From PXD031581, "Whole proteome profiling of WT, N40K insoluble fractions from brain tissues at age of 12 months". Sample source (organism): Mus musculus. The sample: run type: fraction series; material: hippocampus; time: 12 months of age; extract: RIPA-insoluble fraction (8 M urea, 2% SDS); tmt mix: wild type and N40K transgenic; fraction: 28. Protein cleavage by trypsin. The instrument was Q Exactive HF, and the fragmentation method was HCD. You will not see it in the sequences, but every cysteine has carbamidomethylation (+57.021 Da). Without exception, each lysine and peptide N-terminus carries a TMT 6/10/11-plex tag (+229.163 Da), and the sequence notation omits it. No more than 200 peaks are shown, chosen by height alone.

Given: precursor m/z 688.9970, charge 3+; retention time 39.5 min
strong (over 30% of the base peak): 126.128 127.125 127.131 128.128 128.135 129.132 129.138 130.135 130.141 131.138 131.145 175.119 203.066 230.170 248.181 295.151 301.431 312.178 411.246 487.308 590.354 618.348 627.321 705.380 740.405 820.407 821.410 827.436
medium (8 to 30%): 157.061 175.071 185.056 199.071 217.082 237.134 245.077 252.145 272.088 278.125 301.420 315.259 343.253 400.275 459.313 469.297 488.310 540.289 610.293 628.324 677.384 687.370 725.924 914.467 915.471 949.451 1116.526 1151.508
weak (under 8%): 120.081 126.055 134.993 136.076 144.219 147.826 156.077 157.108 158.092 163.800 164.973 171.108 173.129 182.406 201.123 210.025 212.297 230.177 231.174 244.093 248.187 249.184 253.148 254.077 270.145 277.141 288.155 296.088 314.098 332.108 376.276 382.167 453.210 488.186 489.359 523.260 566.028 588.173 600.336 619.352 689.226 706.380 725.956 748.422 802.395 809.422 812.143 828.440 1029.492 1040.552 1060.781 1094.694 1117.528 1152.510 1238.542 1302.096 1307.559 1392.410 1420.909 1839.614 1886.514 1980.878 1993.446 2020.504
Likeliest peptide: IGSMSDESDSSLSEVHR (99%)
Mods: only the fixed ones
Precursor error: +2.9 ppm
Intensity explained: 85%
Cleavages seen: 16 of 16
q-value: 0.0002
Organism: Mus musculus
Observed mass: 2063.969 Da
Peak labels: 175.119 y1, 312.178 y2, 411.246 y3, 540.289 y4, 627.321 y5, 740.405 y6, 827.436 y7, 914.467 y8, 1029.492 y9, 1116.526 y10, 343.253 b1, 400.275 b2, 487.308 b3, 618.348 b4, 705.380 b5, 820.407 b6, 949.451 b7, 1151.508 b9, 1238.542 b10, 157.108 y1-18, 158.092 y1-17, 295.151 y2-17, 523.260 y4-17, 610.293 y5-17, 809.422 y7-18, 469.297 b3-18, 600.336 b4-18, 687.370 b5-18, 802.395 b6-18, 1307.559 b11-18, 315.259 a1, 459.313 a3, 590.354 a4, 677.384 a5, 157.061 SS-18 internal, 173.129 SL-28 internal, 175.071 SS internal, 185.056 SD-18 internal, 199.071 ES-18 internal, 201.123 SL internal, 203.066 SD internal, 217.082 ES internal, 237.134 VH internal, 245.077 DE internal, 270.145 SSL-18 internal, 288.155 SSL internal, 314.098 SDE-18 internal, 332.108 SDE internal, 453.210 SEVH internal, 230.170 tag ion, 126.128 tag reporter, 127.125 tag reporter, 127.131 tag reporter, 128.128 tag reporter, 128.135 tag reporter, 129.132 tag reporter, 129.138 tag reporter, 130.135 tag reporter, 130.141 tag reporter, 131.138 tag reporter, 131.145 tag reporter, 231.174 tag ion 13C, 488.310 b3 13C, 619.352 b4 13C, 628.324 y5 13C, 706.380 b5 13C, 821.410 b6 13C, 828.440 y7 13C, 915.471 y8 13C, 1117.528 y10 13C, 1152.510 b9 13C